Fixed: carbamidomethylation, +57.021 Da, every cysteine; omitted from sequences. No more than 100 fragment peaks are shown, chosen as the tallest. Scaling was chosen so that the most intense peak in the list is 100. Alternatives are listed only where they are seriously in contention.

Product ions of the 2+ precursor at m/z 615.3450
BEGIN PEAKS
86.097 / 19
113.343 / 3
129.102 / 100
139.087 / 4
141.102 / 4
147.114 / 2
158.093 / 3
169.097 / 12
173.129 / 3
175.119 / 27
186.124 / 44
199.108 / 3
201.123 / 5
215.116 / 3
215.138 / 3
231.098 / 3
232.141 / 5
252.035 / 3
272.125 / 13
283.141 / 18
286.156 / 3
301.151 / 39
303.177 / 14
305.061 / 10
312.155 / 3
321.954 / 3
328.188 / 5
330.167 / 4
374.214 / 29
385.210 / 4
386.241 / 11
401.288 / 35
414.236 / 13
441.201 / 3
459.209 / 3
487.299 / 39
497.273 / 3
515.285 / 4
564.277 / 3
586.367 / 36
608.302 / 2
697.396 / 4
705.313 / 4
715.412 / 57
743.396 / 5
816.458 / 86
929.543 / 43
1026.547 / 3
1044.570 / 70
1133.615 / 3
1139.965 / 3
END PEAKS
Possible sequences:
1. GKDITEVIAAGR - 99%
Precursor mass error: -1.7 ppm
Intensity explained: 73%
Backbone bonds with an ion: 10 of 11
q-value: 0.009
Neutral mass: 1228.675 Da
Cleavage: one end was not made by the enzyme
Residues whose order the peaks leave open: G1-K2
Identified fragments: 175.119 -> y1 +R, 232.141 -> y2 +G, 303.177 -> y3 +A, 374.214 -> y4 +A, 487.299 -> y5 +I, 586.367 -> y6 +V, 715.412 -> y7 +E, 816.458 -> y8 +T, 929.543 -> y9 +I, 1044.570 -> y10 +D, 186.124 -> b2 +GK, 301.151 -> b3 +D, 414.236 -> b4 +I, 515.285 -> b5 +T, 743.396 -> b7 +EV, 158.093 -> y1-NH3, 215.116 -> y2-NH3, 697.396 -> y7-H2O, 169.097 -> b2-NH3, 283.141 -> b3-H2O, 497.273 -> b5-H2O, 386.241 -> a4, 215.138 -> int. IT, 231.098 -> int. TE, 312.155 -> int. DIT-H2O, 330.167 -> int. DIT, 459.209 -> int. DITE, 86.097 -> imm. L/I

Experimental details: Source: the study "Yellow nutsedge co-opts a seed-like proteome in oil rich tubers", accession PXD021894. The sample: organism: Cyperus esculentus var. sativus. Proteins were cut into peptides with trypsin. Peptides were fragmented with HCD and the spectra were recorded on Q Exactive HF.